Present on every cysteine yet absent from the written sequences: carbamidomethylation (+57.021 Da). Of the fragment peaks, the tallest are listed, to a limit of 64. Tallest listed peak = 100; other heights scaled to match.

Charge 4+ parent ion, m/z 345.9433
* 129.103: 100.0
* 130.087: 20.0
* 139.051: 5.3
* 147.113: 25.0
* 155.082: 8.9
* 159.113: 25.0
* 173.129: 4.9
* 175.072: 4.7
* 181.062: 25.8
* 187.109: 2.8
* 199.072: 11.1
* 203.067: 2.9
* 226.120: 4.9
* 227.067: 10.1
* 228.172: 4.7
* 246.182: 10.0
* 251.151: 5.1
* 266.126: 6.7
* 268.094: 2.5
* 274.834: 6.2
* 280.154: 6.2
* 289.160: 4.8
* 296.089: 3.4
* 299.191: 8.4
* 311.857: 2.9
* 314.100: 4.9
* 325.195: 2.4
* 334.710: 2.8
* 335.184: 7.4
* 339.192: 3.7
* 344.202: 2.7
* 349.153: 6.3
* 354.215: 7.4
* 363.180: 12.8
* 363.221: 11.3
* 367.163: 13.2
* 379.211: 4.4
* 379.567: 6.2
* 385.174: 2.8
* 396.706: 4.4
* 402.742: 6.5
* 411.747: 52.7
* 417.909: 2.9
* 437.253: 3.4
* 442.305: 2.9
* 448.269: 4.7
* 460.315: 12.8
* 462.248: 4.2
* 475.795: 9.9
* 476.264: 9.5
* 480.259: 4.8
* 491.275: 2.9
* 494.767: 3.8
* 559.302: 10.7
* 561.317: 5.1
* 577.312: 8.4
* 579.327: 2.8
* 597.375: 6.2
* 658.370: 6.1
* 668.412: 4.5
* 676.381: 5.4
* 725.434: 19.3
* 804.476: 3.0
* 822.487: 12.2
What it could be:
- EDSVKPGAHLTVK, very strong, 99%
Error: +2.3 ppm
Explained intensity: 73%
Backbone bonds with an ion: 10 of 12
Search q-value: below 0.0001
Measured neutral mass: 1379.744 Da
Order not fixed by the main ion series: S3-V4, L10-T11
Peaks accounted for:
* 129.103: 100.0 [y1-H2O+]
* 130.087: 20.0 [y1-NH3+]
* 139.051: 5.3 [n/a]
* 147.113: 25.0 [y1+]
* 155.082: 8.9 [int. PG]
* 159.113: 25.0 [int. SV-CO]
* 173.129: 4.9 [n/a]
* 175.072: 4.7 [int. DS-CO]
* 181.062: 25.8 [n/a]
* 187.109: 2.8 [int. SV]
* 199.072: 11.1 [n/a]
* 203.067: 2.9 [int. DS]
* 226.120: 4.9 [int. PGA]
* 227.067: 10.1 [b2-H2O+]
* 228.172: 4.7 [y2-H2O+]
* 246.182: 10.0 [y2+]
* 251.151: 5.1 [int. HL]
* 266.126: 6.7 [int. GAH]
* 268.094: 2.5 [n/a]
* 274.834: 6.2 [y8+++]
* 280.154: 6.2 [n/a]
* 289.160: 4.8 [n/a]
* 296.089: 3.4 [n/a]
* 299.191: 8.4 [y5++]
* 311.857: 2.9 [n/a]
* 314.100: 4.9 [b3-H2O+]
* 325.195: 2.4 [n/a]
* 334.710: 2.8 [y6++]
* 335.184: 7.4 [n/a]
* 339.192: 3.7 [n/a]
* 344.202: 2.7 [n/a]
* 349.153: 6.3 [n/a]
* 354.215: 7.4 [y7-H2O++]
* 363.180: 12.8 [int. PGAH]
* 363.221: 11.3 [y7++]
* 367.163: 13.2 [n/a]
* 379.211: 4.4 [int. GAHL]
* 379.567: 6.2 [y11+++]
* 385.174: 2.8 [n/a]
* 396.706: 4.4 [n/a]
* 402.742: 6.5 [y8-H2O++]
* 411.747: 52.7 [y8++]
* 417.909: 2.9 [y12+++]
* 437.253: 3.4 [n/a]
* 442.305: 2.9 [y4-H2O+]
* 448.269: 4.7 [n/a]
* 460.315: 12.8 [y4+]
* 462.248: 4.2 [n/a]
* 475.795: 9.9 [y9++]
* 476.264: 9.5 [int. PGAHL]
* 480.259: 4.8 [n/a]
* 491.275: 2.9 [n/a]
* 494.767: 3.8 [n/a]
* 559.302: 10.7 [n/a]
* 561.317: 5.1 [n/a]
* 577.312: 8.4 [int. PGAHLT]
* 579.327: 2.8 [n/a]
* 597.375: 6.2 [y5+]
* 658.370: 6.1 [n/a]
* 668.412: 4.5 [y6+]
* 676.381: 5.4 [n/a]
* 725.434: 19.3 [y7+]
* 804.476: 3.0 [y8-H2O+]
* 822.487: 12.2 [y8+]

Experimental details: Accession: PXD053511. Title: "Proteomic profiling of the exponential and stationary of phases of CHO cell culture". The sample material stems from Cricetulus griseus. Sample details: strain: CHO-K1GS (non-antibody producing); material: cell pellet; medium: CD FortiCHO with 4 mM L-glutamine; treatment: cycloheximide before harvest; dose: 100 µg/ml for 5 min; time: 96 h (exponential phase). The protein sample was treated with trypsin for digestion. Which instrument and fragmentation? Orbitrap Eclipse and HCD.